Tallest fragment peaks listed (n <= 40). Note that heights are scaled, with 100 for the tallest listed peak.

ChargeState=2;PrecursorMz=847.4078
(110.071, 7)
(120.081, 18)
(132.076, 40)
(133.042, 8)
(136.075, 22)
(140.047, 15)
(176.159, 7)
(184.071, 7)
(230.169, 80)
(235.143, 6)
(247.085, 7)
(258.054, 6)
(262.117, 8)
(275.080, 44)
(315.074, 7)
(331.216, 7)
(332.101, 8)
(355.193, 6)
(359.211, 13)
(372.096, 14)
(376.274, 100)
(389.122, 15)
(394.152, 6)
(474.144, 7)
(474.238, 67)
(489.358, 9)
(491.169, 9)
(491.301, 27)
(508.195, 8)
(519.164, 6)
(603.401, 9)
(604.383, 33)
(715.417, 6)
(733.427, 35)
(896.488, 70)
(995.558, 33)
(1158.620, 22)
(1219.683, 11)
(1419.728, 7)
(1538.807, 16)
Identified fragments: 376.274 y1+, 491.301 y2+, 604.383 y3+, 733.427 y4+, 896.488 y5+, 995.558 y6+, 1158.620 y7+, 1419.728 y10+, 275.080 b2+, 332.101 b3+, 389.122 b4+, 715.417 y4-H2O+, 258.054 b2-NH3+, 315.074 b3-NH3+, 372.096 b4-NH3+, 519.164 b5-NH3+, 247.085 a2+, 262.117 internal-GGF, 120.081 imm. F, 133.042 imm. C(cam), 136.075 imm. Y, 230.169 tag ion
Match: NC(+57.02)GGFYVYELDK(+229.16) (prob. 0.99)
Modifications: carbamidomethylation on C2 and a TMT 6/10/11-plex tag on K12
Calculated mass: 1692.8020 Da

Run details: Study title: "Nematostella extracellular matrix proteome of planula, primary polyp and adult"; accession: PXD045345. The sample was prepared from Nematostella vectensis. Recorded for this sample: material: decellularized mesoglea (extracellular matrix). Protease for the digest: trypsin. The mass spectrometer used for acquisition was Q Exactive.